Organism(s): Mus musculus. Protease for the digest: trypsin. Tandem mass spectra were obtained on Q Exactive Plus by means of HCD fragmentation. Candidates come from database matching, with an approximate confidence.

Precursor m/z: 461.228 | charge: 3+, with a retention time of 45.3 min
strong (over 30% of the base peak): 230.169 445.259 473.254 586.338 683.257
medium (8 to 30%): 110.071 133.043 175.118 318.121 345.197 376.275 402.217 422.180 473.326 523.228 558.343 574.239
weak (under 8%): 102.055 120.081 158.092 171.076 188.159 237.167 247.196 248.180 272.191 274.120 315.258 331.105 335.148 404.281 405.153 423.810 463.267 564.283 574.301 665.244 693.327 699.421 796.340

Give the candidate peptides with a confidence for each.
[+229.1629]-DGALIC[+57.0215]TSC[+57.0215]R 99%

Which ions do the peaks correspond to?
m/z 473.254: b3
m/z 586.338: b4
m/z 683.257: y5
m/z 230.169: intact tag
m/z 445.259: a3
m/z 523.228: y4
m/z 558.343: a4
m/z 175.118: y1
m/z 133.043: immonium C(cam)
m/z 402.217: b2
m/z 422.180: y3
m/z 318.121: y2-NH3
m/z 345.197: b1
m/z 335.148: y2
m/z 699.421: b5
m/z 158.092: y1-NH3
m/z 405.153: y3-NH3
m/z 796.340: y6
m/z 274.120: int IC[+57.0215]
m/z 665.244: y5-H2O